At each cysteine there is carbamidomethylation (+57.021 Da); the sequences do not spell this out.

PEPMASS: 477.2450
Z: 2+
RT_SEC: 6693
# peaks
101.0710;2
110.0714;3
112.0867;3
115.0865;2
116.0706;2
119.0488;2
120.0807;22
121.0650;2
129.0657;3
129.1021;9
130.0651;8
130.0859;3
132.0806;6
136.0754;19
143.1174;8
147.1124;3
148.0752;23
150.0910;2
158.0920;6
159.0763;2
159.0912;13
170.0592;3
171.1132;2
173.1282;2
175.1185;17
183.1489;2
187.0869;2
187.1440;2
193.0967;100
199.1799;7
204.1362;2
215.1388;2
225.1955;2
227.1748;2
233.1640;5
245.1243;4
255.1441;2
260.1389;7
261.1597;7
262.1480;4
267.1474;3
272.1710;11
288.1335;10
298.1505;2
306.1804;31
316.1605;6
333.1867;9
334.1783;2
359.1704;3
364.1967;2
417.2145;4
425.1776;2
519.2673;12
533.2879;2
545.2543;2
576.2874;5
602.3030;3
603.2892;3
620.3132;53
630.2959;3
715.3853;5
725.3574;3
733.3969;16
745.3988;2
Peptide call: YGLTWKW (95%)
Molecular formula: C49H64N10O10 | Calculated mass: 952.4807 Da | Mass error: -5.5 ppm | Share of listed intensity explained: 60% | Backbone bonds with an ion: 4 of 6 | Neutral mass: 952.475 Da | Termini: one end was not made by the enzyme | Residues the ladder does not order: Y1-G2, K6-W7
Interpreted peaks: a2 = 193.0967 | y4 = 620.3132 | a3 = 306.1804 | imm. Y = 136.0754 | y5 = 733.3969 | imm. W = 159.0912 | y3 = 519.2673 | TW internal = 288.1335 | y2 = 333.1867 | GL-CO internal = 143.1174 | TW-CO internal = 260.1389 | b3-H2O = 316.1605 | y5-H2O = 715.3853 | b4-H2O = 417.2145 | y4-H2O = 602.3030 | b5-H2O = 603.2892 | y1-H2O = 187.0869 | LT-CO internal = 187.1440 | LT internal = 215.1388 | GL internal = 171.1132

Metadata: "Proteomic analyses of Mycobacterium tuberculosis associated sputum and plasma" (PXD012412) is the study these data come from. Species listed for the study: Mycobacterium tuberculosis and Homo sapiens. Recorded for this sample: extract: FASP tryptic digest. Protease used: trypsin. The fragmentation method was HCD, and the measurements were made on Q Exactive.